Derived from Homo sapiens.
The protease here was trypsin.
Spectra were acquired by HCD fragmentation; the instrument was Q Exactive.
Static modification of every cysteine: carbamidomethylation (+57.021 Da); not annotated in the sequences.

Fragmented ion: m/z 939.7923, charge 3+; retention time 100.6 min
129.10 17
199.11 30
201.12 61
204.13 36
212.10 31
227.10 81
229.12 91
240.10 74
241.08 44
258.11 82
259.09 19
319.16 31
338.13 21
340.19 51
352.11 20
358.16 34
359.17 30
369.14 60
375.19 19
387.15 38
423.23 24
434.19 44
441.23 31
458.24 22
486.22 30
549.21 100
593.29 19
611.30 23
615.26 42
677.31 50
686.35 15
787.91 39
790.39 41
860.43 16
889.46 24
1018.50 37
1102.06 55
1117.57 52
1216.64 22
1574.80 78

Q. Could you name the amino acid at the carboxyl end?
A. Lysine [K].

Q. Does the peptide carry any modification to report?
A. Yes, it carries deamidation on N21.

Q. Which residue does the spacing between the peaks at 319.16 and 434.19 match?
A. Observed difference: 115.03. Matching residue: aspartate (D). Residue mass: 115.03.

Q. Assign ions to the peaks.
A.
m/z 204.13: y2 +GK
m/z 319.16: y3 +D
m/z 434.19: y4 +D
m/z 549.21: y5 +N(deam)
m/z 677.31: y6 +K
m/z 790.39: y7 +I
m/z 889.46: y8 +V
m/z 1018.50: y9 +E
m/z 1117.57: y10 +V
m/z 1216.64: y11 +V
m/z 1574.80: y14 +PNF
m/z 787.91: y14++
m/z 1102.06: y20++
m/z 229.12: b2 +VE
m/z 358.16: b3 +E
m/z 486.22: b4 +Q
m/z 615.26: b5 +E
m/z 129.10: y1-H2O
m/z 201.12: a2
m/z 199.11: internal-TP
m/z 212.10: internal-PN
m/z 227.10: internal-EP
m/z 240.10: internal-EQ-H2O
m/z 241.08: internal-EE-H2O
m/z 258.11: internal-EQ
m/z 259.09: internal-EE
m/z 340.19: internal-PEL
m/z 359.17: internal-PNF
m/z 369.14: internal-EEQ-H2O
m/z 387.15: internal-EEQ
m/z 441.23: internal-PELT
m/z 458.24: internal-PNFV
m/z 686.35: internal-PNFVVE

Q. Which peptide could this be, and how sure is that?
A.
1. VEEQEPELTSTPNFVVEVIKN(deam)DDGK (98%)

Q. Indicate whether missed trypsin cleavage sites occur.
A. Number missed: 1, directly after K20.